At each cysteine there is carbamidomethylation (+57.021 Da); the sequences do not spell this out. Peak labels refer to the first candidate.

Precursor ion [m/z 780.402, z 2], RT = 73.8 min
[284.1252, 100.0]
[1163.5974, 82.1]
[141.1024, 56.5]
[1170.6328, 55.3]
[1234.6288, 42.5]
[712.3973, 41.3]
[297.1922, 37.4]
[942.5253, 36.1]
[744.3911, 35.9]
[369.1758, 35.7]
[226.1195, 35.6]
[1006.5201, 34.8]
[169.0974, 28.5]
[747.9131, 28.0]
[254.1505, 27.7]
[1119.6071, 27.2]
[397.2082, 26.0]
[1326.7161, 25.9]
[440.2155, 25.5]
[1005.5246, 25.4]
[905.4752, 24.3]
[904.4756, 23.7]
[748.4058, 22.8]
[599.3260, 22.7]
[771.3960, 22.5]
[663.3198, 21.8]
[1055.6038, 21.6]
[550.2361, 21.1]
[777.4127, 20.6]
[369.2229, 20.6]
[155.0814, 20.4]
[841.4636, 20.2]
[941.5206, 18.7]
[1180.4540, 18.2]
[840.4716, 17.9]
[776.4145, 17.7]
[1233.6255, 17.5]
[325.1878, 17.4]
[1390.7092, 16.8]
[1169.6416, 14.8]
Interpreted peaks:
* 141.1024 = a2
* 169.0974 = b2
* 284.1252 = b3
* 397.2082 = b4
* 748.4058 = p-CH4SO 2+
* 771.3960 = p-H2O 2+
* 1163.5974 = y10
Sequence: APDLMQIM[Oxidation]EAVLGR (70%); or APDLM[Oxidation]QIMEAVLGR (15%)
Source protein: Villin-like protein (VILL, O15195)
Taxon: Homo sapiens
Neutral mass: 1558.789 Da

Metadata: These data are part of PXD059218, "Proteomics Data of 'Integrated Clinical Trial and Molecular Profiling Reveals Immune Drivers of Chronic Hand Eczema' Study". organism=Homo sapiens. Recorded for this sample: material: skin. Protein digestion was performed with trypsin. The fragmentation method was HCD, and the measurements were made on Orbitrap Exploris 480.